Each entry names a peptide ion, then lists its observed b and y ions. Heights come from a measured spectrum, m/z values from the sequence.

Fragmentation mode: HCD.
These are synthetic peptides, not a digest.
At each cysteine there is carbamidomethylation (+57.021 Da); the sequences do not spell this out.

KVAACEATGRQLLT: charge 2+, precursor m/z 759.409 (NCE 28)
120.066 [4] y1
228.171 [13] b2
233.150 [3] y2
299.208 [14] b3
370.245 [10] b4
474.292 [2] y4
522.766 [4] b10++
530.276 [7] b5
574.790 [1] y10++
586.796 [19] b11++
610.309 [1] y11++
630.393 [2] y5
643.338 [56] b12++
659.318 [7] b6
687.415 [11] y6
699.880 [100] b13++
730.355 [6] b7
788.462 [11] y7
831.403 [5] b8
859.500 [18] y8
888.424 [3] b9
988.542 [14] y9
1044.526 [4] b10
1148.573 [25] y10
1172.584 [3] b11
1219.610 [19] y11
1290.647 [43] y12
1389.715 [9] y13

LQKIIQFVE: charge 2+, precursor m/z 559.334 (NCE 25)
148.060 [59] y1
242.150 [40] b2
247.129 [47] y2
362.739 [10] b6++
370.245 [9] b3
394.197 [19] y3
436.274 [71] b7++
483.329 [23] b4
485.808 [40] b8++
502.792 [4] y8++
522.256 [26] y4
596.413 [32] b5
635.340 [6] y5
724.472 [38] b6
871.540 [100] b7
876.519 [52] y7
970.608 [31] b8
1004.578 [9] y8

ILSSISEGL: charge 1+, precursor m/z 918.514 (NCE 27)
132.102 [1] y1
189.123 [6] y2
227.175 [35] b2
314.207 [26] b3
318.166 [10] y3
401.239 [100] b4
405.198 [41] y4
514.324 [64] b5
518.282 [28] y5
601.356 [23] b6
605.314 [20] y6
692.346 [31] y7
730.398 [32] b7
787.420 [33] b8
805.430 [10] y8